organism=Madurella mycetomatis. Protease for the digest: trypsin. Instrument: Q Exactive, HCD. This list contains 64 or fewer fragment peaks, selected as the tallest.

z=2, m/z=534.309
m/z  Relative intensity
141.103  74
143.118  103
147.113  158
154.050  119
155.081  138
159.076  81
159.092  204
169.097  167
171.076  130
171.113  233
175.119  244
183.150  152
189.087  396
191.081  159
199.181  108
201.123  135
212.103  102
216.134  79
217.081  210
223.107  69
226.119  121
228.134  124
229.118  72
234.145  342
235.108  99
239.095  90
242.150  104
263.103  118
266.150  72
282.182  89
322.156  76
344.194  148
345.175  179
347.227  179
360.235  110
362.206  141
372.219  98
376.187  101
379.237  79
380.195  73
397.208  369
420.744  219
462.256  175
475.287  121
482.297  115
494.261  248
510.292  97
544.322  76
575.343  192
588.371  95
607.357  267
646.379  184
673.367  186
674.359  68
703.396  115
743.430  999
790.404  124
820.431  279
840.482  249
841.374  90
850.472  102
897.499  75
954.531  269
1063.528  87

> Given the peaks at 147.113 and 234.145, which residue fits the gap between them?
The gap is 87.032, which matches serine (S), residue mass 87.032.

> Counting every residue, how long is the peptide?
11 residues.

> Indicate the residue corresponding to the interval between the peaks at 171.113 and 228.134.
The separation is 57.021, consistent with glycine (G) at residue mass 57.021.

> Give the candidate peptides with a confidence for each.
LGGPPALDLSK
Probability correct: 0.99
Alternatives: none

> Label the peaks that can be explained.
a2 143.12
y1 147.11
b2 171.11
internal-GGP 212.10
y2-H2O 216.13
b3 228.13
y2 234.15
internal-PPA 266.15
internal-PAL 282.18
y3 347.23
y7²⁺ 372.22
internal-PPAL 379.24
internal-PALD 397.21
y8²⁺ 420.74
y4 462.26
internal-PPALD 494.26
internal-PALDL 510.29
y5 575.34
y6 646.38
y7 743.43
y8 840.48
y9 897.50
y10 954.53

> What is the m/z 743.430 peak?
m/z 743.430: y7, the last 7 residues (PALDLSK), charge 1+.